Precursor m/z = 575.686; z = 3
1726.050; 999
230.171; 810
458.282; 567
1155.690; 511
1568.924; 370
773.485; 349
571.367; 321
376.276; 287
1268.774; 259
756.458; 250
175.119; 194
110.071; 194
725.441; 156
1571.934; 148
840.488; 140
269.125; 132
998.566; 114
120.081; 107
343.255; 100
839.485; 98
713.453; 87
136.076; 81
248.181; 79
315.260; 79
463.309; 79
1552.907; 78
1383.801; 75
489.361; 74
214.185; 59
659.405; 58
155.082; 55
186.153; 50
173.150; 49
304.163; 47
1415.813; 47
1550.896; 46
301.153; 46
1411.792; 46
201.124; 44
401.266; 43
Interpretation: (+229.16)-LDLPGNLPGSK(+229.16)R (prob. 0.99)
PTMs: a TMT 6/10/11-plex tag on the N-terminus and a TMT 6/10/11-plex tag on K11; Calculated mass: 1724.0350 Da; Matched intensity: 43%; From protein: Proliferation marker protein Ki-67 (MKI67, P46013); Location: 2290-2301; Taxon: Homo sapiens; Residues whose order the peaks leave open: P4-G5, P8-K11
Fragment ions:
1726.050; 999 ?
230.171; 810 tag ion
458.282; 567 b2
1155.690; 511 ?
1568.924; 370 ?
773.485; 349 y5
571.367; 321 b3
376.276; 287 ?
1268.774; 259 ?
756.458; 250 y5-NH3
175.119; 194 y1
110.071; 194 ?
725.441; 156 b5
1571.934; 148 ?
840.488; 140 ?
269.125; 132 int. PGN
998.566; 114 ?
120.081; 107 ?
343.255; 100 b1
839.485; 98 b6
713.453; 87 ?
136.076; 81 ?
248.181; 79 ?
315.260; 79 a1
463.309; 79 ?
1552.907; 78 ?
1383.801; 75 ?
489.361; 74 ?
214.185; 59 ?
659.405; 58 y4-NH3
155.082; 55 ?
186.153; 50 ?
173.150; 49 ?
304.163; 47 ?
1415.813; 47 ?
1550.896; 46 ?
301.153; 46 ?
1411.792; 46 ?
201.124; 44 ?
401.266; 43 ?

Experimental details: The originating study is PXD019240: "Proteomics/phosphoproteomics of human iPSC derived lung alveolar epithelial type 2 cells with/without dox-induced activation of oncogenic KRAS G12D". Material from Homo sapiens was analysed. Sample details: strain: iPSC line with NKX2-1 GFP and SFTPC tdTomato reporters; material: iPSC-derived alveolar epithelial type 2 cells; genotype: doxycycline-inducible KRAS G12D in AAVS1; extract: whole proteome; tmt mix: doxycycline vs vehicle. The enzyme used for digestion was trypsin. Instrument: Q Exactive HF-X. Fragment m/z values are singly charged equivalents where a charge could be assigned, and as recorded otherwise.